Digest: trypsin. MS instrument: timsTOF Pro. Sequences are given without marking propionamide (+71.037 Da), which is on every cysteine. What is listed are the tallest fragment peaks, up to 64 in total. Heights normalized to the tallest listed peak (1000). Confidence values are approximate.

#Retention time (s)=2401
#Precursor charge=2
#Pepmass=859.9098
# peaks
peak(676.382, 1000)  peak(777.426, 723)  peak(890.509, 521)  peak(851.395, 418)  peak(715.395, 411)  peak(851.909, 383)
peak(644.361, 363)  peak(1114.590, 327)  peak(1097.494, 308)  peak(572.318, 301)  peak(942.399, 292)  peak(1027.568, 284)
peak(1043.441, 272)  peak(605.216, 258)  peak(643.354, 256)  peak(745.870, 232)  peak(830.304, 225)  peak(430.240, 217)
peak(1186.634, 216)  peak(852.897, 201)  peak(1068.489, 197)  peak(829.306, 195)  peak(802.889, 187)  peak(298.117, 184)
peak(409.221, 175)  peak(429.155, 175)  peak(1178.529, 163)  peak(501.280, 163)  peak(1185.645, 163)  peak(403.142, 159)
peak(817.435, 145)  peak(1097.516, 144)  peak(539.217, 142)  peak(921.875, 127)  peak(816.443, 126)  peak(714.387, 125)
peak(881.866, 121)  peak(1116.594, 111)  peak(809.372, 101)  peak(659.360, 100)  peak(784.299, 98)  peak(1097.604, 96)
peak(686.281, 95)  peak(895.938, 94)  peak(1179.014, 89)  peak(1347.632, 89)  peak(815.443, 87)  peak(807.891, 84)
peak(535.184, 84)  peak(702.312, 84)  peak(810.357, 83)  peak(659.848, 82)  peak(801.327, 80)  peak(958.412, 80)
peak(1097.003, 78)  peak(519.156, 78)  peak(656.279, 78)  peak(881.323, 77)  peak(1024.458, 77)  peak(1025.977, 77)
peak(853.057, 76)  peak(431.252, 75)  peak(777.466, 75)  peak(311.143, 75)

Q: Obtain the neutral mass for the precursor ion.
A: Applying (m/z − 1.00728) × 2 yields 1717.805 Da.

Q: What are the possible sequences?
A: {"NNCMASHLTPAVYAR": "99%"}

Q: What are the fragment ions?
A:
- 403.142: b3
- 409.221: y3
- 605.216: b5
- 659.360: y6-NH3
- 676.382: y6
- 745.870: y13++
- 777.426: y7
- 802.889: y14++
- 829.306: b7
- 851.395: p-NH3++
- 890.509: y8
- 942.399: b8
- 1027.568: y9
- 1043.441: b9
- 1114.590: y10
- 1185.645: y11

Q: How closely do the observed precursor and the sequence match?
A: Compared with the calculated m/z (859.9087), the error amounts to +1.3 ppm.

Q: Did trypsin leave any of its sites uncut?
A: None were missed.